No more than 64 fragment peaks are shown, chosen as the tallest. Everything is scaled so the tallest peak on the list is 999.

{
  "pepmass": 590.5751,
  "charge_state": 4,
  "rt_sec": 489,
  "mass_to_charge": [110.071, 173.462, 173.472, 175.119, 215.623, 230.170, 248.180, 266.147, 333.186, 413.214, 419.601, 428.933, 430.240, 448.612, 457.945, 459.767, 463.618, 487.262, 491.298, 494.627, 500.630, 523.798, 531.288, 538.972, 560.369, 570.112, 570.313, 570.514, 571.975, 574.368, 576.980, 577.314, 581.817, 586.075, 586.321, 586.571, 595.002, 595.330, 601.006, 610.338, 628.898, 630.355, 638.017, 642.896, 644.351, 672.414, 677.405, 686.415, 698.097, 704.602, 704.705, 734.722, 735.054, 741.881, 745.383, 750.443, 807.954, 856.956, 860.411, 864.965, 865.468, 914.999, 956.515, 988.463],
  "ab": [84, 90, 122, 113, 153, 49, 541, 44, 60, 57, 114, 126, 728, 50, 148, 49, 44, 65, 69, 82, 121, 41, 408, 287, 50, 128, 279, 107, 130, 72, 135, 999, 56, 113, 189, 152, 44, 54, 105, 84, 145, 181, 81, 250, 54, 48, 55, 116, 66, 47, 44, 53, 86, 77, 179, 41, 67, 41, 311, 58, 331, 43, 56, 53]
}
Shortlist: not identified
Neutral mass: 2358.271 Da

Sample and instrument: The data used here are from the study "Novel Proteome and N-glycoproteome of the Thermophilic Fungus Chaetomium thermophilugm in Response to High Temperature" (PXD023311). Source species: Thermochaetoides thermophila. Sample conditions: strain: CGMCC 3.17990; material: mycelium; medium: CCM medium; time: 3 days growth; temperature: 30, 50 and 55 °C mixed in one TMT set; fraction: 2. The protease used was trypsin. Acquisition details: instrument Q Exactive Plus, fragmentation HCD.